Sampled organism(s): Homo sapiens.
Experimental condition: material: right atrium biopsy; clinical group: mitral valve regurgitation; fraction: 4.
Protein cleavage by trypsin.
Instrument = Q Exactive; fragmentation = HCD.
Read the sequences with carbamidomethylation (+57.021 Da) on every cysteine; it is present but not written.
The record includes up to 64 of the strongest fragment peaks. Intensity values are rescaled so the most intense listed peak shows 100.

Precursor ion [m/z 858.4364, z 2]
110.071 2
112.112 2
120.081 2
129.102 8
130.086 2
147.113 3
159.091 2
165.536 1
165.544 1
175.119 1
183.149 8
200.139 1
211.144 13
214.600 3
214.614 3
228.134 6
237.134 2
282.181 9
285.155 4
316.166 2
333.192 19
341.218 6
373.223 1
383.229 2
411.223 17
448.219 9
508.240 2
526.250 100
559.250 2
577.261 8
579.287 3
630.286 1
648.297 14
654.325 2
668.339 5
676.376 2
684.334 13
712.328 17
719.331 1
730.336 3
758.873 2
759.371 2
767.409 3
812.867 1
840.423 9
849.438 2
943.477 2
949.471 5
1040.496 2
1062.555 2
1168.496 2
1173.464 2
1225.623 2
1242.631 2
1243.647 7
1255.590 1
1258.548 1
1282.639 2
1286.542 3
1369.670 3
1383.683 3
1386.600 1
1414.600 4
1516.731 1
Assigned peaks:
- y_2, 333.192
- y_1-H2O, 129.102
- y_8, 949.471
- y_1, 147.113
- y_12, 1369.670
- b_7, 767.409
- b_13, 1383.683
- y_9, 1062.555
- prec-H2O++, 849.438
- y_11, 1282.639
- immonium W, 159.091
- y_10, 1225.623
- y_13++ isotope, 759.371
- y_2-NH3, 316.166
- y_5, 676.376
- y_13++, 758.873
- b_10, 1040.496
- b_6, 654.325
- immonium F, 120.081
- y_1-NH3, 130.086
- y_13, 1516.731
- b_2, 200.139
- b_12, 1255.590
Potential peptides:
1) KAFSGYLGTDQSKWK (prob. 90%)
Modifications: none
Molecular formula: C79H118N20O23
Monoisotopic mass: 1714.8679 Da
Cleavages seen: 10 of 14
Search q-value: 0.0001
Observed mass: 1714.858 Da
Order not fixed by the main ion series: K1-A2, G8-D10, Q11-S12